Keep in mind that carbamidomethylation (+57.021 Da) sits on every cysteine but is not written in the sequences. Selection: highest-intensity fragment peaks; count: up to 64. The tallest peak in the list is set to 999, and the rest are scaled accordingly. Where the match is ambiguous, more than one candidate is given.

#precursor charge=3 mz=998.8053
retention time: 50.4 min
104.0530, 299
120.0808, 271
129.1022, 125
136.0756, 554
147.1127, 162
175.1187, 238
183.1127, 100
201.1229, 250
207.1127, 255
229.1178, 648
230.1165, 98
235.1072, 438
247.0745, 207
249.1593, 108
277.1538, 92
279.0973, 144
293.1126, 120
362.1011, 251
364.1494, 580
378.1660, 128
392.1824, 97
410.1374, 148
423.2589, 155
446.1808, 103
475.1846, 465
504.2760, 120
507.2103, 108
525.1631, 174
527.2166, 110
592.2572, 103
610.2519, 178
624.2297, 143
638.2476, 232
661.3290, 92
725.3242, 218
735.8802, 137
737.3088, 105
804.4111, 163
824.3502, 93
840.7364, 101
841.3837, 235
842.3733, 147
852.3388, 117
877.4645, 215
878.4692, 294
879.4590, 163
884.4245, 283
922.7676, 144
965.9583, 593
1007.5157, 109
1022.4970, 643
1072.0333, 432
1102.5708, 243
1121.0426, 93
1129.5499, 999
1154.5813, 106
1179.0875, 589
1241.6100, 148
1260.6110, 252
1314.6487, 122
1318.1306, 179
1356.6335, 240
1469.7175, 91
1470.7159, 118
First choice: LDMDYVDVLYCHRPDASTPIEETVR, confident, 99%
PTMs: only the fixed ones
Molecular formula: C129H200N34O44S2
Monoisotopic mass: 2993.3899 Da
Mass error: +1.4 ppm
Source protein: Probable voltage-gated potassium channel subunit beta (KAB1, O23016)
Observed mass: 2993.394 Da
Stretches of unproven order: L1-D2, P14-D15, A16-E21, E22-V24
Annotated peaks: 1129.5499 is y19 2+, 229.1178 is b2, 1022.4970 is y17 2+, 965.9583 is y16 2+, 1179.0875 is y20 2+, 136.0756 is imm(Y), 475.1846 is b4, 1072.0333 is y18 2+, 104.0530 is imm(M), 884.4245 is y15 2+, 1260.6110 is y21 2+, 362.1011 is int(DMD), 201.1229 is a2, 1102.5708 is y10, 175.1187 is y1, 638.2476 is b5, 247.0745 is int(DM), 1318.1306 is y22 2+, 610.2519 is a5, 525.1631 is int(DMDY), 804.4111 is y14 2+, 410.1374 is int(MDY), 279.0973 is int(DY), 922.7676 is y23 3+, 735.8802 is y13 2+, 378.1660 is int(DYV), 1314.6487 is y12, 504.2760 is y4, 852.3388 is b7, 249.1593 is int(LY-CO), 824.3502 is a7, 277.1538 is int(LY)

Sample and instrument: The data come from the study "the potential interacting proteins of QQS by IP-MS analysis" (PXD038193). Taxon: Arabidopsis thaliana. Digestion protease: trypsin. Run on LTQ, fragmented with HCD.